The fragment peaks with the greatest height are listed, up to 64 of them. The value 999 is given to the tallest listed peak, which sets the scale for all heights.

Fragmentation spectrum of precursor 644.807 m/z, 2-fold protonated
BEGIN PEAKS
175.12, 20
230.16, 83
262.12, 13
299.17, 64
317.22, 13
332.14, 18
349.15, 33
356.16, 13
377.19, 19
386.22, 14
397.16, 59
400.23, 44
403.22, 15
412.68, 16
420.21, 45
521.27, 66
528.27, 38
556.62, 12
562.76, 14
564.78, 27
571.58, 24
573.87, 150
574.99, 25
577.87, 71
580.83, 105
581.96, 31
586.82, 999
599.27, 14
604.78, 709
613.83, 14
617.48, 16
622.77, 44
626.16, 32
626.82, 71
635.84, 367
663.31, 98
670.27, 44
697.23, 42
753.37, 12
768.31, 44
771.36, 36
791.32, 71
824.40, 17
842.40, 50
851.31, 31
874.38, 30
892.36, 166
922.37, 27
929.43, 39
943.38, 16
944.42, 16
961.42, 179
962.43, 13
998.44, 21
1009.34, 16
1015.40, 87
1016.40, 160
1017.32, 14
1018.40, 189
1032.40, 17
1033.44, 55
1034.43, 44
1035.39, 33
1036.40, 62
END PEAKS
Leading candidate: (tmt)-S(ph)TQAATASSR (prob. 90%); else (tmt)-ST(ph)QAATASSR (prob. 5%)
The fragments leave the site open.
Formula: C45[13C]4H87N15[15N]O22P
Explained intensity: 32%
Backbone bonds with an ion: 9 of 9
Protein: Glycine amidinotransferase, mitochondrial (GATM, P50440)
Position in protein: 38-47
Neutral mass: 1287.599 Da
Residues the ladder does not order: none
Explained peaks for the leading candidate:
BEGIN PEAKS
175.12, 20 y1
230.16, 83 none
262.12, 13 y2
299.17, 64 none
317.22, 13 none
332.14, 18 none
349.15, 33 y3
356.16, 13 none
377.19, 19 none
386.22, 14 none
397.16, 59 b1
400.23, 44 b2-H3PO4
403.22, 15 none
412.68, 16 none
420.21, 45 y4
521.27, 66 y5
528.27, 38 b3-H3PO4
556.62, 12 none
562.76, 14 none
564.78, 27 none
571.58, 24 none
573.87, 150 none
574.99, 25 none
577.87, 71 none
580.83, 105 none
581.96, 31 none
586.82, 999 none
599.27, 14 b4-H3PO4
604.78, 709 none
613.83, 14 none
617.48, 16 none
622.77, 44 none
626.16, 32 b3
626.82, 71 none
635.84, 367 precursor-H2O 2+
663.31, 98 y7
670.27, 44 b5-H3PO4
697.23, 42 b4
753.37, 12 none
768.31, 44 b5
771.36, 36 b6-H3PO4
791.32, 71 y8
824.40, 17 none
842.40, 50 b7-H3PO4
851.31, 31 b6-H2O
874.38, 30 y9-H2O
892.36, 166 y9
922.37, 27 b7-H2O
929.43, 39 b8-H3PO4
943.38, 16 none
944.42, 16 none
961.42, 179 none
962.43, 13 none
998.44, 21 none
1009.34, 16 none
1015.40, 87 none
1016.40, 160 b9-H3PO4
1017.32, 14 b9-H3PO4 13C
1018.40, 189 none
1032.40, 17 none
1033.44, 55 none
1034.43, 44 none
1035.39, 33 none
1036.40, 62 none
END PEAKS

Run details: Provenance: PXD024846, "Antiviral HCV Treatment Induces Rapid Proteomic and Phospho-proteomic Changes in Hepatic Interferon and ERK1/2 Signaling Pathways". Origin (species): Homo sapiens. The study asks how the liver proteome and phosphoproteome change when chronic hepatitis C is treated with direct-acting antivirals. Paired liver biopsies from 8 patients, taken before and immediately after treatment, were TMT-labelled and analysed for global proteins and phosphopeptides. Sample details: material: liver biopsy; clinical group: chronic hepatitis C virus infection; treatment: before and after direct-acting antiviral therapy mixed in TMT plex. Instrument | Orbitrap Fusion. Fragment tolerance: 0.5 m/z.